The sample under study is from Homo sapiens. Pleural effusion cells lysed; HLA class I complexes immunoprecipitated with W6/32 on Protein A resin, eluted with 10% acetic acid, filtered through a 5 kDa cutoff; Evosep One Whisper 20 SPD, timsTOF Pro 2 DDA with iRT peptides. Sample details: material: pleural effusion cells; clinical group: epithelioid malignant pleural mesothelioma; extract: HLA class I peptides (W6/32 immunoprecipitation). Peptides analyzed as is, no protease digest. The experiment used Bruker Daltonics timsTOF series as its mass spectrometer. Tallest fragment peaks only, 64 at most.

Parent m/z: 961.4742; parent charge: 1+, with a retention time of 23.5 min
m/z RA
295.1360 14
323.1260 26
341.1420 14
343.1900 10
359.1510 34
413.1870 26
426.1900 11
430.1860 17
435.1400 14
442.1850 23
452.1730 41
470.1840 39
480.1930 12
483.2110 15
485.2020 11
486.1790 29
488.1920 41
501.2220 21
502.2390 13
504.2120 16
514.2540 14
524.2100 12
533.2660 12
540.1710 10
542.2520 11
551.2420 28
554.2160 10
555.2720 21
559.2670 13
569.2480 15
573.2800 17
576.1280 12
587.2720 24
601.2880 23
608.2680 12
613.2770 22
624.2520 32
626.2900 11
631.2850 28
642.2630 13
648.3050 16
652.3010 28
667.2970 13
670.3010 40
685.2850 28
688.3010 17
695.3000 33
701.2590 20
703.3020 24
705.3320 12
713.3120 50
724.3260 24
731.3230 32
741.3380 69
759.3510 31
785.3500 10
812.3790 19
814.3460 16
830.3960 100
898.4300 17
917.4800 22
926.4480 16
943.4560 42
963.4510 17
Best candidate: EQTEVTAAL
Conf.: confident, 99%
Precursor error: -9.8 ppm; Cleavages seen: 6 of 8; Source protein: Centrosome-associated protein CEP250 (CEP250, Q9BV73); Taxon: Homo sapiens; Neutral mass: 960.467 Da
Labelled peaks: b3 +EQT = 359.1510; b4 +E = 488.1920; b5 +V = 587.2720; b6 +T = 688.3010; b7 +A = 759.3510; b8 +A = 830.3960; b4-H2O = 470.1840; b5-H2O = 569.2480; b6-H2O = 670.3010; b7-H2O = 741.3380; b8-H2O = 812.3790; a5 = 559.2670; parent-H2O = 943.4560; int(VTAA) = 343.1900
Probably co-isolated: ETAQAMAQL (1+), giving b4 = 430.1860; b5 = 501.2220; y5 = 533.2660; b7 = 703.3020